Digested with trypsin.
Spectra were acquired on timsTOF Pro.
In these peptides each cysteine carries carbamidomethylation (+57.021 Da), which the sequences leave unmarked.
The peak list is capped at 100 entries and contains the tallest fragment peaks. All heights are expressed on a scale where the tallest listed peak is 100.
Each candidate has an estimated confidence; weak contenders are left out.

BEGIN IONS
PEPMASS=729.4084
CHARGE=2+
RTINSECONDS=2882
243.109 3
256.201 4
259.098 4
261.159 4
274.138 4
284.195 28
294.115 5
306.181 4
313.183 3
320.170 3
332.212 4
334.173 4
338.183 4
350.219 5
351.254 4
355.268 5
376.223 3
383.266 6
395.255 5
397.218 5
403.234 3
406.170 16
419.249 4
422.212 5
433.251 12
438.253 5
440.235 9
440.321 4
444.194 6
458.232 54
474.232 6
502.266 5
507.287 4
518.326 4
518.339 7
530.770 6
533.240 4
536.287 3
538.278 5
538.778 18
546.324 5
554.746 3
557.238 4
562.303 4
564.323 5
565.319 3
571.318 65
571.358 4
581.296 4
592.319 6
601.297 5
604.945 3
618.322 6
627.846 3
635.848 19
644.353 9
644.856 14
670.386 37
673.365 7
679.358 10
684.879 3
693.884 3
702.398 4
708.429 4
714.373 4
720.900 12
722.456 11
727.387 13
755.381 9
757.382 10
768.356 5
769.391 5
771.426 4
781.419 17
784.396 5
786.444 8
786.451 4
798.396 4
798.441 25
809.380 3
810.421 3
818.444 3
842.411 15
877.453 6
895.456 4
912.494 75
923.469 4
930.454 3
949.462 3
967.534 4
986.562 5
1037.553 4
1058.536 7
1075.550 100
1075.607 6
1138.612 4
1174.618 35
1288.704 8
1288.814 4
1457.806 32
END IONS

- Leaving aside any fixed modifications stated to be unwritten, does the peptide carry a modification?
  No, nothing to report.

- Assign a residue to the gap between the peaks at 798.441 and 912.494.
  Gap 114.053: asparagine (N), residue mass 114.043.

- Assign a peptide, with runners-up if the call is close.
  GLLVYNQVLHSSK 99%

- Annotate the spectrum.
  243.109  int NQ
256.201  a_3
284.195  b_3
320.170  int LHS-H2O
338.183  int LHS
350.219  int VLH
355.268  a_4
376.223  int LVY
383.266  b_4
406.170  int YNQ
458.232  y_4
538.278  y_9 2+
546.324  b_5
571.318  y_5
635.848  y_11-NH3 2+
644.353  y_11 2+
670.386  y_6
720.900  prec-NH3 2+
781.419  y_7-NH3
798.441  y_7
895.456  y_8-NH3
912.494  y_8
1058.536  y_9-NH3
1075.550  y_9
1174.618  y_10
1457.806  prec

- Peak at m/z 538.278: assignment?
  m/z 538.278, ion y_9 2+, the last 9 residues (YNQVLHSSK), charge 2+.

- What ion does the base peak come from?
  The peak at m/z 1075.550 belongs to y_9, i.e. the last 9 residues (YNQVLHSSK), charge 1+.

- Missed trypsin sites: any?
  No.